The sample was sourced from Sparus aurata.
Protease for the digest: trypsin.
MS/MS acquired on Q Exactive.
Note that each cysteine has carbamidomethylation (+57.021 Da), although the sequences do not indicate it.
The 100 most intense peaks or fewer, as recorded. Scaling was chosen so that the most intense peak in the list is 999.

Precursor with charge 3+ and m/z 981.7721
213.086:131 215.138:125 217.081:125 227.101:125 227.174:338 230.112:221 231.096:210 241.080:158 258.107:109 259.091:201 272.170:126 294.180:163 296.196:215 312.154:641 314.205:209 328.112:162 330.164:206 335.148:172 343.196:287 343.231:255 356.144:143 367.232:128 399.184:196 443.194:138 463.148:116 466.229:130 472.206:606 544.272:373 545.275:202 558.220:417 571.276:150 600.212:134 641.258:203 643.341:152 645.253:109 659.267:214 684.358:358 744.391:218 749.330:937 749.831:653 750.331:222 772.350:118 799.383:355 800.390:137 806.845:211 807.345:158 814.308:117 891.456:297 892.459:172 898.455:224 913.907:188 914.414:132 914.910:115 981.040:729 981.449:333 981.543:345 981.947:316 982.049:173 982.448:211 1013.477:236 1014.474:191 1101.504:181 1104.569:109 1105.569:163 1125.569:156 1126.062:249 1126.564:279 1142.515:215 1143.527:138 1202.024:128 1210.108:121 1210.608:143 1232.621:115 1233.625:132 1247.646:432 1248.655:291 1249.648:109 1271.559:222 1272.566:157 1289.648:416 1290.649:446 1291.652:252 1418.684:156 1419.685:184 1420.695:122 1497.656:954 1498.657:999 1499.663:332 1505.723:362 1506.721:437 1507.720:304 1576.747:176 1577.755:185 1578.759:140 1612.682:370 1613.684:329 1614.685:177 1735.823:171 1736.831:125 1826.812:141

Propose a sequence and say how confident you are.
- EESPVDMDTITLDPEEEDVDLVHCR, 0.99

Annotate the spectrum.
335.148  y2
472.206  y3
571.276  y4
684.358  y5
799.383  y6
898.455  y7
1013.477  y8
1142.515  y9
1271.559  y10
1497.656  y12
749.330  y12++
1612.682  y13
806.845  y13++
1826.812  y15
913.907  y15++
259.091  b2
241.080  b2-H2O
328.112  b3-H2O
231.096  a2
312.154  internal-PVD
330.164  internal-DTI
356.144  internal-PEE
399.184  internal-SPVD
443.194  internal-PVDM
463.148  internal-DMDT
558.220  internal-PVDMD
600.212  internal-PEEED
659.267  internal-PVDMDT
749.831  y12++ iso1
750.331  y12++ iso2
800.390  y6 iso1
807.345  y13++ iso1
914.414  y15++ iso1
914.910  y15++ iso2
1014.474  y8 iso1
1143.527  y9 iso1
1272.566  y10 iso1
1498.657  y12 iso1
1499.663  y12 iso2
1613.684  y13 iso1
1614.685  y13 iso2

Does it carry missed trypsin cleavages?
None.

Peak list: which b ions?
b2.